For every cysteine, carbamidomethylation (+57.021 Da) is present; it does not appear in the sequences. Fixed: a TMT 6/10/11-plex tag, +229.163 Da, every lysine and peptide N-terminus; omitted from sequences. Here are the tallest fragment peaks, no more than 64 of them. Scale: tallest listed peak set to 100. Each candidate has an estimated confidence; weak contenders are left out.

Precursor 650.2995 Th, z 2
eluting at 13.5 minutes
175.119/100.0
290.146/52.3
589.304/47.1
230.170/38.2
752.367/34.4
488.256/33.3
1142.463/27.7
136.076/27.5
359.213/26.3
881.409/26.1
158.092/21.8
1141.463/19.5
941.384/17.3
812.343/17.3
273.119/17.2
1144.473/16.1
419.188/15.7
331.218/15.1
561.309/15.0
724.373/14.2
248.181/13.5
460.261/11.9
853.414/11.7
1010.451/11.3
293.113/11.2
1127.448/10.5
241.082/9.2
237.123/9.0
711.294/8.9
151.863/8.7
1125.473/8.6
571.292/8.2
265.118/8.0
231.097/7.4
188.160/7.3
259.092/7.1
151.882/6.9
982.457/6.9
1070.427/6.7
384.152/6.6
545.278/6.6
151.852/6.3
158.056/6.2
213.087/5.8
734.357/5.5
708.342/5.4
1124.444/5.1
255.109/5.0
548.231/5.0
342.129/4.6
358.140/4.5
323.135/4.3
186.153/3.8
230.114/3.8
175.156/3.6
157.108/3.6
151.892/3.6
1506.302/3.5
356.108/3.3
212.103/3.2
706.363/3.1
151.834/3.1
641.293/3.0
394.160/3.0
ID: EETYEEDR (prob. 99%)
Mods: only the fixed ones
Residues whose order the peaks leave open: none
Marked peaks: 136.08 = immonium Y | 157.11 = y1-H2O | 158.09 = y1-NH3 | 175.12 = y1 | 213.09 = internal ET-H2O | 230.17 = cleaved tag | 231.10 = internal ET | 237.12 = internal TY-CO | 241.08 = internal EE-H2O | 259.09 = internal EE | 265.12 = internal TY | 273.12 = y2-NH3 | 290.15 = y2 | 293.11 = internal YE | 331.22 = a1 | 359.21 = b1 | 394.16 = internal ETY | 419.19 = y3 | 460.26 = a2 | 488.26 = b2 | 548.23 = y4 | 561.31 = a3 | 571.29 = b3-H2O | 589.30 = b3 | 641.29 = precursor-H2O++ | 711.29 = y5 | 724.37 = a4 | 734.36 = b4-H2O | 752.37 = b4 | 812.34 = y6 | 853.41 = a5 | 881.41 = b5 | 941.38 = y7 | 982.46 = a6 | 1010.45 = b6 | 1125.47 = b7

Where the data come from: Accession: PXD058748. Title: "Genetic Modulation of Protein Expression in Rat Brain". Organism(s): Rattus norvegicus. The sample: material: whole brain. Protein cleavage by trypsin. Instrument: Orbitrap Fusion; fragmentation: HCD.